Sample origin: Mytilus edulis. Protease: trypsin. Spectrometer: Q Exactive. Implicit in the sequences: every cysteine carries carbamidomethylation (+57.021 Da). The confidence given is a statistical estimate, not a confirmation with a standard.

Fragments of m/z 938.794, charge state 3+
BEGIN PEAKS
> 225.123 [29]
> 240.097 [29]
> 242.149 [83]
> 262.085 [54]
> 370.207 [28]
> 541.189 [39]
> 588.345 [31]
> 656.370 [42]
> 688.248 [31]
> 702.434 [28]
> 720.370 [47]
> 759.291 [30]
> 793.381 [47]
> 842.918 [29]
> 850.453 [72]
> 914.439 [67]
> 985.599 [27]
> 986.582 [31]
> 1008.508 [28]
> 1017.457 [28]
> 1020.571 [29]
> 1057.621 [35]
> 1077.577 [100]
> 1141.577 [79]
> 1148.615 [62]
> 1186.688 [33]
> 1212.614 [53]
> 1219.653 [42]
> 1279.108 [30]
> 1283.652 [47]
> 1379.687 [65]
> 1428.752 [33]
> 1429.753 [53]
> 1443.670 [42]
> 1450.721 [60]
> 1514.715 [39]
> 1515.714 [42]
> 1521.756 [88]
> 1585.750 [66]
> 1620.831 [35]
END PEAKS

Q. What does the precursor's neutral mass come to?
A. The calculation (m/z − 1.00728) × 3 returns 2813.360 Da.

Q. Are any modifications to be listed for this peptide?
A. Yes, this peptide carries oxidation on M23.

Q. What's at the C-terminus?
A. Arginine, symbol R.

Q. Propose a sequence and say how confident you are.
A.
1. LQQEDGQFALVAACAAGGIGHGM[+15.9949]LVER (0.99)

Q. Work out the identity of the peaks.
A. 1077.577: y11-64, 1521.756: y16-64, 242.149: b2, 1141.577: y11, 850.453: y8-64, 914.439: y8, 1585.750: y16, 1379.687: y14-64, 1148.615: y12-64, 1450.721: y15-64, 1212.614: y12, 720.370: y6, 793.381: y16^2+, 1283.652: y13, 656.370: y6-64, 1219.653: y13-64, 1443.670: y14, 1515.714: y15 isotope, 1514.715: y15, 1620.831: y17-64, 842.918: y17^2+, 225.123: b2-17, 1017.457: b9, 1008.508: y20^2+, 370.207: b3

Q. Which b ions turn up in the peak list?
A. b2, b3 and b9.

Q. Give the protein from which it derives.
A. acetyl-CoA C-acyltransferase (MEDL_21777, A0A8S3RL88), residues 417 to 443.

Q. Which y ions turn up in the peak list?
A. y6, y8, y11, y12, y13, y14, y15, y16, y17 and y20.